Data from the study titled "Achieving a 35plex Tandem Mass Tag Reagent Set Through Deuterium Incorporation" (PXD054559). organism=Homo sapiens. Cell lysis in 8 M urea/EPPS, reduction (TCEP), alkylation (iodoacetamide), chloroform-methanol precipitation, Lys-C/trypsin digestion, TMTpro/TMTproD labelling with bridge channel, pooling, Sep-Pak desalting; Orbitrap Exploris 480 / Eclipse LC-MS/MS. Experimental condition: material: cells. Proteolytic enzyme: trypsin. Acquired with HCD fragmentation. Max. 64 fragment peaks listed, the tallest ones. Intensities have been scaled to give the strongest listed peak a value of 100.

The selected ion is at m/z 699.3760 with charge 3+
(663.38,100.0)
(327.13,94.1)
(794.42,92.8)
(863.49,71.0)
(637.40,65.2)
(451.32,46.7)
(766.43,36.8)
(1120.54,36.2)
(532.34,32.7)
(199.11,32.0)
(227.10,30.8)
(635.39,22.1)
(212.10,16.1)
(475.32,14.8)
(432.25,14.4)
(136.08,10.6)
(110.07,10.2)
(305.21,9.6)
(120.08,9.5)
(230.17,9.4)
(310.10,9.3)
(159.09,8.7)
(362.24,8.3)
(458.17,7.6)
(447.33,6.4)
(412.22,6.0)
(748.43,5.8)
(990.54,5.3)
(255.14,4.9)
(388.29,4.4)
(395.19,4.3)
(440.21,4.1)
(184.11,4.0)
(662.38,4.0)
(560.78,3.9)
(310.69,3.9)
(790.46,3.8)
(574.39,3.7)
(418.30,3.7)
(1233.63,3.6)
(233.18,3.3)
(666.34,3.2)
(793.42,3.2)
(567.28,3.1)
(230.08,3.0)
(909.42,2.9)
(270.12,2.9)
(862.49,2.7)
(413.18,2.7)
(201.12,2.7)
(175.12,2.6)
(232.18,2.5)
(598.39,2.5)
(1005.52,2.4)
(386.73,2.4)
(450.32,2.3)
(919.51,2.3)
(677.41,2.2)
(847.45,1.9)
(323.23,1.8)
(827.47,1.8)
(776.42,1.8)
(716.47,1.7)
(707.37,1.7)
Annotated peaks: 451.32 is y1, 637.40 is y2, 863.49 is y4, 432.25 is y4^2+, 362.24 is b1, 475.32 is b2, 532.34 is b3, 663.38 is b4, 794.42 is b5, 1005.52 is b7, 1120.54 is b8, 1233.63 is b9, 310.69 is y2-NH3^2+, 748.43 is y3-H2O, 447.33 is a2, 635.39 is a4, 184.11 is internal-PN-CO, 199.11 is internal-PE-CO, 212.10 is internal-PN, 227.10 is internal-PE, 230.08 is internal-ND, 327.13 is internal-PND, 413.18 is internal-PEW, 440.21 is internal-PNDI, 458.17 is internal-MPND, 159.09 is immonium W, 305.21 is tag ion
Candidate sequences:
#1 (tmtpro)-GIGMMPNDIPEWK(tmtpro)	99%
Chemical formula: C82[13C]14H152N18[15N]4O25S2 | Error: -1.4 ppm | Explained intensity: 80% | Backbone bonds with an ion: 10 of 12 | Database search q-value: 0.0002 | Source protein: ATP-dependent RNA helicase DHX8 (DHX8, Q14562) | Observed mass: 2095.106 Da